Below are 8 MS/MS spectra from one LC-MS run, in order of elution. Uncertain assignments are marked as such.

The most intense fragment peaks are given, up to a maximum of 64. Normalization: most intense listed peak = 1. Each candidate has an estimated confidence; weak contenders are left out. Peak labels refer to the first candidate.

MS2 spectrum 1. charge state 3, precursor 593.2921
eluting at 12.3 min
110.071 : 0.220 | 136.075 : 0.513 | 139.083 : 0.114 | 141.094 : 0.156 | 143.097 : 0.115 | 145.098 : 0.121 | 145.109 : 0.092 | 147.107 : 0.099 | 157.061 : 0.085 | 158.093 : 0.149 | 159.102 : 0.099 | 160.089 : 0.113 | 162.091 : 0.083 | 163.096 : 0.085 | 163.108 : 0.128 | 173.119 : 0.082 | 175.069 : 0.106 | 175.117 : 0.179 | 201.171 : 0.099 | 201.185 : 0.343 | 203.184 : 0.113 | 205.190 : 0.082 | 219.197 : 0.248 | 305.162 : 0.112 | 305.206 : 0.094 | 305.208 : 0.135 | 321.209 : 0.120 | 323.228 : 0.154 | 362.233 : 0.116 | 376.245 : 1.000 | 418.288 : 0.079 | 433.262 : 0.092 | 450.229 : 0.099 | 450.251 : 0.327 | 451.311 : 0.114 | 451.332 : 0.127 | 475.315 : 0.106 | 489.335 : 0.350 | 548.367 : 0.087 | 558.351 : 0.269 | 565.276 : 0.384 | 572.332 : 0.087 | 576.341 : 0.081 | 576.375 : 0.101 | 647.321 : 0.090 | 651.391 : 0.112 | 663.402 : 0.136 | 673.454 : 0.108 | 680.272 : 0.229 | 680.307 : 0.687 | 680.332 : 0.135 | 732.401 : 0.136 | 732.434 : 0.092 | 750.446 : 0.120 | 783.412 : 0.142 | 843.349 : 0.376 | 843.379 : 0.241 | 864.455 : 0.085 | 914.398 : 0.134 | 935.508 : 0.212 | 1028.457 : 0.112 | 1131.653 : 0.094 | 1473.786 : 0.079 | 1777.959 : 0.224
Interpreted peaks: y1 = 175.117, y3 = 450.251, y4 = 565.276, y5 = 680.307, y6 = 843.349, y7 = 914.398, y8 = 1028.457, b1 = 376.245, b2 = 489.335, b3 = 576.375, b4 = 663.402, b7 = 935.508, y1-NH3 = 158.093, y2-NH3 = 305.162, b3-H2O = 558.351, a3 = 548.367, imm Y = 136.075
Possible identities:
  (itraq8)-AISSSNAYN(deam)DQFR [99%]
Monoisotopic mass: 1776.8585 Da; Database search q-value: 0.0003; Protein: Uncharacterized protein (Ahy_A04g017076, A0A445D9V9); Order taken from the database: Q11-F12

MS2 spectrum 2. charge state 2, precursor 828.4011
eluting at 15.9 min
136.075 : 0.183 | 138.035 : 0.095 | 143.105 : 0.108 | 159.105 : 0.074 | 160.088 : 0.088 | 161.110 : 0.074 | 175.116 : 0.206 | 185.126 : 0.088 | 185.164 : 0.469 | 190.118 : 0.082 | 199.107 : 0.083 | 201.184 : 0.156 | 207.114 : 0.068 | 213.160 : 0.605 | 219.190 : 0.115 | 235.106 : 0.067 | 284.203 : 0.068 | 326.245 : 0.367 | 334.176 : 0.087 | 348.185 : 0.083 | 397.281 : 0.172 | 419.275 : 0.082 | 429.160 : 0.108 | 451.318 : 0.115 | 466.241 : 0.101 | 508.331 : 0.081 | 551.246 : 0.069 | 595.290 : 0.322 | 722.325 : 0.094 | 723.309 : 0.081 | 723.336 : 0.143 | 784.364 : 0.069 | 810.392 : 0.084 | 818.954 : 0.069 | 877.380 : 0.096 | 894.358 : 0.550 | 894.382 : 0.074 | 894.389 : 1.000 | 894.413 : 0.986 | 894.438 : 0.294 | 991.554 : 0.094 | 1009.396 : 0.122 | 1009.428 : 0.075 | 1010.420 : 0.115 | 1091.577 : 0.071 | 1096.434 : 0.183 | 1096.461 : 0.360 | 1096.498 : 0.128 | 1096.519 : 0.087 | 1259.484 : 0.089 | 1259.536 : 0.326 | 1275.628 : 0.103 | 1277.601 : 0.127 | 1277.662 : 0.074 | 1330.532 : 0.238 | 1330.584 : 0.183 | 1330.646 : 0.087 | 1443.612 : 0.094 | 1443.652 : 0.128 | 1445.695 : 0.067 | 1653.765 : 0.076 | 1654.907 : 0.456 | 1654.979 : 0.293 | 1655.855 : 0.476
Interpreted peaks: y1 = 175.116, y3 = 466.241, y4 = 595.290, y7 = 894.389, y8 = 1009.428, y9 = 1096.461, y10 = 1259.536, y11 = 1330.532, y12 = 1443.652, y12(2+) = 722.325, b2 = 213.160, b3 = 326.245, b4 = 397.281, y7-NH3 = 877.380, a2 = 185.164, internal-AY-CO = 207.114, internal-AY = 235.106, internal-PSDE = 429.160, imm Y = 136.075
Possible identities:
  VILAYSDPSDEYQR [99%]
Monoisotopic mass: 1654.7839 Da; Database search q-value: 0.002; Order taken from the database: V1-I2, P8-D10, Y12-Q13

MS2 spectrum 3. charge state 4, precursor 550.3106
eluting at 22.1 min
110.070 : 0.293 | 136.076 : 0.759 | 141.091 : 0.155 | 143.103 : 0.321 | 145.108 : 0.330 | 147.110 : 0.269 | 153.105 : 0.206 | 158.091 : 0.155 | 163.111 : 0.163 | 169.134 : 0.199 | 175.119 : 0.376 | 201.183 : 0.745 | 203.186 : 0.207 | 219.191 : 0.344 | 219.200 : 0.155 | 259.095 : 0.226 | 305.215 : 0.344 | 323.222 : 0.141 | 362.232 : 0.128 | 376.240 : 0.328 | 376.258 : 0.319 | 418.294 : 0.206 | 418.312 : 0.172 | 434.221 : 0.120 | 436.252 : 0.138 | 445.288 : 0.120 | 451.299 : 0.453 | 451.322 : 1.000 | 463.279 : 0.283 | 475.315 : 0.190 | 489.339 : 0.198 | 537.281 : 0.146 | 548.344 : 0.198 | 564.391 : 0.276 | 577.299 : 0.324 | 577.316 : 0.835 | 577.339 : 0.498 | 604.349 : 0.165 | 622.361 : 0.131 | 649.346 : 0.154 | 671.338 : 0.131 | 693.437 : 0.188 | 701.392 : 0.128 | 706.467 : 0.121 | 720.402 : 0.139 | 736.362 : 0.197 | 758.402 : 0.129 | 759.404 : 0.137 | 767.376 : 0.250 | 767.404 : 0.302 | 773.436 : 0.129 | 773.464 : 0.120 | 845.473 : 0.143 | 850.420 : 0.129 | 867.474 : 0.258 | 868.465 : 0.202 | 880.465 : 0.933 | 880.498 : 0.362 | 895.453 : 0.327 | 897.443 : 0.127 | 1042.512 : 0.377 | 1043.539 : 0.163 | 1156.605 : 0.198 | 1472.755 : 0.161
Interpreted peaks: y1 = 451.322, y2 = 564.391, y9(2+) = 720.402, b1 = 436.252, b4 = 758.402, b5 = 895.453, b6 = 1042.512, imm H = 110.070, imm Y = 136.076, b4 isotope = 759.404
Possible identities:
  (itraq8)-MHANHFLVTDYLK(itraq8) picked at isotope +1 [98%]
Monoisotopic mass: 2196.1975 Da; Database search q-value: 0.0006; Order taken from the database: H2-N4, L7-Y11

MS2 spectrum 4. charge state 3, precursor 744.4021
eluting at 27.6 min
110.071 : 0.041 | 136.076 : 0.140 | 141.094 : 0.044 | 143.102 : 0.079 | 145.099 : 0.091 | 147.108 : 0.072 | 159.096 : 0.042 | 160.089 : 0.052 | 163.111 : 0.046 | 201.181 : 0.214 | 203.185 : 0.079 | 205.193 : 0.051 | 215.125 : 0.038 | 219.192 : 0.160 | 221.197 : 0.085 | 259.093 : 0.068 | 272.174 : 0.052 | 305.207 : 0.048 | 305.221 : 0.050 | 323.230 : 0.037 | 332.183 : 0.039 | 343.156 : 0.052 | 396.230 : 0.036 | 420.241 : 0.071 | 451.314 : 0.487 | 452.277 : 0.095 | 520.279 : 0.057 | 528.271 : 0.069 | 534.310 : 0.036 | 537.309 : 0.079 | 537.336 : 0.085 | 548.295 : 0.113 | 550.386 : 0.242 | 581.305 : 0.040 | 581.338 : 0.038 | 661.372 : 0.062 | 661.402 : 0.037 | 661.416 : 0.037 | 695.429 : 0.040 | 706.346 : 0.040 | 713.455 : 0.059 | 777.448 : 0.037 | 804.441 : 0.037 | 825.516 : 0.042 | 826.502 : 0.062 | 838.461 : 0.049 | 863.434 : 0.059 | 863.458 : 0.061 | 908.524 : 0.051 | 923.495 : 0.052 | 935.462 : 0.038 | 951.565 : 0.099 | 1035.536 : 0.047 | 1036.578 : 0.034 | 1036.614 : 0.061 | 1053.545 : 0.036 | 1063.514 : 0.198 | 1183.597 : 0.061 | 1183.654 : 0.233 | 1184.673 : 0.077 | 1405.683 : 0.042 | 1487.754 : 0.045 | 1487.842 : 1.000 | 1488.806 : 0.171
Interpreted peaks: y1 = 451.314, y2 = 550.386, y4 = 825.516, b1 = 420.241, b3 = 548.295, b4 = 661.372, b6 = 863.434, b8 = 1063.514, b11 = 1405.683, y3-NH3 = 661.416, y5-NH3 = 923.495, y6-H2O = 1036.578
Possible identities:
  (itraq8)-DGALSDAELNDFQVK(itraq8) picked at isotope +1 [98%]
Monoisotopic mass: 2229.1739 Da; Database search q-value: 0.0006; Order taken from the database: G2-A3, S5-D6, A7-E8, L9-D11, F12-Q13

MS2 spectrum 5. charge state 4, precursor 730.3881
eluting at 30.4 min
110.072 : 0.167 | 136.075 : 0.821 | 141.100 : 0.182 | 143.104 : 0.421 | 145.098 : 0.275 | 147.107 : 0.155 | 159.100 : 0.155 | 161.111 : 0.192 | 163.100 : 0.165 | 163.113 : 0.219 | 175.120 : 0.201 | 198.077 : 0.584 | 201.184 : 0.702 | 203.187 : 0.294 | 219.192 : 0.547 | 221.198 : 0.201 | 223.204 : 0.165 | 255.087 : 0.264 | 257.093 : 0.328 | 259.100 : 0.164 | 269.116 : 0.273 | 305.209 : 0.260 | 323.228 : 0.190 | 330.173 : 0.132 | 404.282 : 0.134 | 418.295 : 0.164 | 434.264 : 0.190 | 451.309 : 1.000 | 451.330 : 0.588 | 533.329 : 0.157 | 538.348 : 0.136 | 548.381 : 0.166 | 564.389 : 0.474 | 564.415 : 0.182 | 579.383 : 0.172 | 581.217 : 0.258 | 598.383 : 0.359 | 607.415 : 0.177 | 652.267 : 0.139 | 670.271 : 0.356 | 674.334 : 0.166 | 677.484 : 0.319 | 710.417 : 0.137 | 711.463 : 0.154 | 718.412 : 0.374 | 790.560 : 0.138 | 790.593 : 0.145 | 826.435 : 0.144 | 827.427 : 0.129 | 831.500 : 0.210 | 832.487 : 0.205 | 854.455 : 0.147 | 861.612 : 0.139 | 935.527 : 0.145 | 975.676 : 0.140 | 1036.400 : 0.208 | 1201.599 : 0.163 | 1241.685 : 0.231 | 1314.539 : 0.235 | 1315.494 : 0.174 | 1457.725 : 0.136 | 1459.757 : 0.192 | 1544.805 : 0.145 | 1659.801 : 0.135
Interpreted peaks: y1 = 175.120, y2 = 607.415, y8 = 1241.685, y10 = 1457.725, y11 = 1544.805, y12 = 1659.801, b1 = 434.264, b4 = 718.412, b5 = 831.500
Possible identities:
  (itraq8)-Q(deam)GNLLVTDLDSTN(deam)GTFVDDK(itraq8)R [25%]
  (itraq8)-QGN(deam)LLVTDLDSTN(deam)GTFVDDK(itraq8)R [15%]

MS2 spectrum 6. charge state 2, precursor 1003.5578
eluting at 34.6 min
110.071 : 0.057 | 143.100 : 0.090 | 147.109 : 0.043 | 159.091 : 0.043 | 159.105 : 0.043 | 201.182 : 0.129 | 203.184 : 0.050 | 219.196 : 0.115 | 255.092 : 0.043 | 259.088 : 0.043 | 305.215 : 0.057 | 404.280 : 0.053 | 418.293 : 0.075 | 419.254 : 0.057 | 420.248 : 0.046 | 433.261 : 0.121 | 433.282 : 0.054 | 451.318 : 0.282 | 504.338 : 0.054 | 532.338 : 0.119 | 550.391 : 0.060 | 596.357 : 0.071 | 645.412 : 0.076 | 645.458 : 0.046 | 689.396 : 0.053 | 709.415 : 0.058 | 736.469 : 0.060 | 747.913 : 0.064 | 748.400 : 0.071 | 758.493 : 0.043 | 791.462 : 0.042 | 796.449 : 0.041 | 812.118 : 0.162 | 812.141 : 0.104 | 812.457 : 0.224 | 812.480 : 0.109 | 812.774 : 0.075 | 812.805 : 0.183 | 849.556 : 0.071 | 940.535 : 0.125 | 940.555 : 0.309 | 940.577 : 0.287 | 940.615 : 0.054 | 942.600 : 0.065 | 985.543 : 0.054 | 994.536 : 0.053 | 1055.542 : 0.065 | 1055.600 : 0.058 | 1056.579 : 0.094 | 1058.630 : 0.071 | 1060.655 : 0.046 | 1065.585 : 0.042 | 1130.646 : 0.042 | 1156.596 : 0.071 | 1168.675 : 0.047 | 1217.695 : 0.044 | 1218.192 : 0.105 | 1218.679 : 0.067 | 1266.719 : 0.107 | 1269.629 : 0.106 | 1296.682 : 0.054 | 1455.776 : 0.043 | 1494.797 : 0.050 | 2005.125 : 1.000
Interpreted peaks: y1 = 451.318, y2 = 550.391, y3 = 736.469, y4 = 849.556, y8 = 1296.682, b3 = 709.415, b4 = 796.449, b8 = 1269.629, precursor-NH3(2+) = 994.536, imm W = 159.091, intact tag = 305.215
Possible identities:
  (itraq8)-QYLSMNDLWVK(itraq8) picked at isotope +1 [85%]
Monoisotopic mass: 2004.0964 Da; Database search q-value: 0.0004; Order taken from the database: Q1-L3, M5-D7

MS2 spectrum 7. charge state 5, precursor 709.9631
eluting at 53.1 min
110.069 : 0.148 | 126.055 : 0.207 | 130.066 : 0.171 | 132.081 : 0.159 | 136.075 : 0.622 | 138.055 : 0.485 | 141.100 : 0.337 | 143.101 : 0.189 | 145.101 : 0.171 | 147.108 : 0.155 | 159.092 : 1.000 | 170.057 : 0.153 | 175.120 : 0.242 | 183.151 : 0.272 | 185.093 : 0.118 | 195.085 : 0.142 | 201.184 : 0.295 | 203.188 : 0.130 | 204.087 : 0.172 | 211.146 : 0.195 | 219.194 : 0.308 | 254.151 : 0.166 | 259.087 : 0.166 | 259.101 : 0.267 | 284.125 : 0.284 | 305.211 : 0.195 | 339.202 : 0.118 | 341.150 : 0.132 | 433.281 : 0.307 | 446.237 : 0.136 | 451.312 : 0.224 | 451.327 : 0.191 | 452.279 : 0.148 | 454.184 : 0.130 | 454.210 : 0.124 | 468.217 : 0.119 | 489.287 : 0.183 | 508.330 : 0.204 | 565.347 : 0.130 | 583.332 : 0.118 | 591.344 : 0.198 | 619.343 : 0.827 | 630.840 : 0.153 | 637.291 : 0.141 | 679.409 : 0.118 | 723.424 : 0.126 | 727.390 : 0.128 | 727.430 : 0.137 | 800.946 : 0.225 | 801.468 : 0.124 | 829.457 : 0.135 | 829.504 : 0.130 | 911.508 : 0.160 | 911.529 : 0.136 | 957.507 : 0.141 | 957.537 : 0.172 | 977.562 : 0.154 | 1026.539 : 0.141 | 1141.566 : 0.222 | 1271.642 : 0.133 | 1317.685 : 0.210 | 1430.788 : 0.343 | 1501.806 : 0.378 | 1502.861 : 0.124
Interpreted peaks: y1 = 175.120, y5 = 583.332, y9 = 911.508, y10 = 1026.539, y11 = 1141.566, b1 = 433.281, b3 = 619.343, b6 = 957.537, b11 = 1430.788, a3 = 591.344, internal-PGV = 254.151, internal-GEP = 284.125, internal-PLQ = 339.202, imm H = 110.069, imm Y = 136.075, imm W = 159.092
Possible identities:
  (itraq8)-QGEPLQPGVGYYVWPLWEDN(deam)GGLTLGHTR picked at isotope +1 [80%]

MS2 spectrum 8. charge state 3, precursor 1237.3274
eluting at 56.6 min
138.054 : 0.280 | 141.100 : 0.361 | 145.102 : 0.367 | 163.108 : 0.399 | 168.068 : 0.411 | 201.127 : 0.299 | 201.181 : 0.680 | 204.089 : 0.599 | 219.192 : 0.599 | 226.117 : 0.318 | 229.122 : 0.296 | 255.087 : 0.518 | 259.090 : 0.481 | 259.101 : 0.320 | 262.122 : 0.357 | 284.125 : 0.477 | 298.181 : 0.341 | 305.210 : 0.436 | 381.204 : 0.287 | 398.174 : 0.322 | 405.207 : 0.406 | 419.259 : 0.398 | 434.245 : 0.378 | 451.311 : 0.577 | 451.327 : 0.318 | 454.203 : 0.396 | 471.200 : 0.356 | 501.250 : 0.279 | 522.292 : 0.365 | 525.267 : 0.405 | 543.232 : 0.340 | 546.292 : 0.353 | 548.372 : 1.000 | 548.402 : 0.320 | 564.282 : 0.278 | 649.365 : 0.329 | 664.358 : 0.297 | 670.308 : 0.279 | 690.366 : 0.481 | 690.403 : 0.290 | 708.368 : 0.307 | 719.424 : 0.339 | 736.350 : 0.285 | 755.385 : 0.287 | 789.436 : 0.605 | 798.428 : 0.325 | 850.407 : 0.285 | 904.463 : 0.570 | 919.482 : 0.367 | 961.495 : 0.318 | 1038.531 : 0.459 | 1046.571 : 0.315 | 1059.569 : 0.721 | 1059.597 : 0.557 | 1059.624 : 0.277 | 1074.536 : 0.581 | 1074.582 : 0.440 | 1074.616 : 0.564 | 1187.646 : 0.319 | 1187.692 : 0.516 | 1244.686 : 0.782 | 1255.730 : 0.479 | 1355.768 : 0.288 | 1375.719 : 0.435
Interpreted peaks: y1 = 451.311, y2 = 548.372, y4 = 719.424, y7 = 1059.569, b1 = 419.259, b4 = 690.366, b5 = 789.436, b6 = 904.463, b7 = 961.495, b8 = 1074.582, b9 = 1187.646, b10 = 1244.686, b11 = 1375.719, a8 = 1046.571, intact tag = 305.210
Possible identities:
  (itraq8)-NAEAVDGLLGMGFGFVEVGSVTPVPQDGNPK(itraq8) [90%]
Monoisotopic mass: 3708.9283 Da; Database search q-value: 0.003; Order taken from the database: A2-A4, G12-V24, P25-D27, G28-N29

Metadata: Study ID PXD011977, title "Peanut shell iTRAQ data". The sample comes from Arachis hypogaea. Sample details: run type: fraction series; material: shell; extract: high-pH reversed-phase peptide fraction; itraq channels: mixed treatment conditions. Protein digestion was performed with trypsin. The measurements were made on TripleTOF 5600.